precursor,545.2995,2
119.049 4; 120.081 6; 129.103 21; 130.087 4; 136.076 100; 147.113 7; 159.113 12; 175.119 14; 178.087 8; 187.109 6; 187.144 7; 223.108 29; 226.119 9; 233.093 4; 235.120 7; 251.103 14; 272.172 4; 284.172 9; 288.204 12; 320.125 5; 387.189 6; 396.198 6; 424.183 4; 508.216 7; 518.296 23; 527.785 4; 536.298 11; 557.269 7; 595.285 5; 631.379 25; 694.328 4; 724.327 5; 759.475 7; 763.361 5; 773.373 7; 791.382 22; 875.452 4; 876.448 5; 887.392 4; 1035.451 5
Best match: ESNKITELR (99%)
Modifications: none
Elemental formula: C45H80N14O17
Calculated monoisotopic mass: 1088.5826 Da
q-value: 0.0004
Precursor neutral mass: 1088.584 Da
Residues the ladder does not order: E1-N3, T6-E7
What each peak is:
119.049 4 <?>; 120.081 6 <?>; 129.103 21 <?>; 130.087 4 <?>; 136.076 100 <?>; 147.113 7 <?>; 159.113 12 <?>; 175.119 14 <y(1)>; 178.087 8 <?>; 187.109 6 <?>; 187.144 7 <?>; 223.108 29 <?>; 226.119 9 <?>; 233.093 4 <?>; 235.120 7 <?>; 251.103 14 <?>; 272.172 4 <?>; 284.172 9 <?>; 288.204 12 <y(2)>; 320.125 5 <?>; 387.189 6 <?>; 396.198 6 <?>; 424.183 4 <?>; 508.216 7 <?>; 518.296 23 <y(4)>; 527.785 4 <?>; 536.298 11 <parent-H2O++>; 557.269 7 <?>; 595.285 5 <?>; 631.379 25 <y(5)>; 694.328 4 <?>; 724.327 5 <?>; 759.475 7 <y(6)>; 763.361 5 <?>; 773.373 7 <?>; 791.382 22 <?>; 875.452 4 <?>; 876.448 5 <?>; 887.392 4 <?>; 1035.451 5 <?>
Apparently also in the isolation window: YSYSVEDPHTGDHK [z=3] - y(1) 147.11; b(2) 251.10; y(2) 284.17; y(5) 557.27; y(6) 694.33; y(7) 791.38; y(9) 1035.45

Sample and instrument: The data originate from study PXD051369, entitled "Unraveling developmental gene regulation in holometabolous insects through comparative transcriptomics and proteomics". The sample analysed here came from Bombyx mori. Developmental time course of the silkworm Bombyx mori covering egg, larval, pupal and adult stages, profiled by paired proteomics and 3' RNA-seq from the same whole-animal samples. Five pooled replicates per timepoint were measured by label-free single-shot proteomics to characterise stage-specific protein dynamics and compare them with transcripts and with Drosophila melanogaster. Peptides were produced with trypsin as the protease. Recorded with HCD fragmentation (instrument: Orbitrap Exploris 480).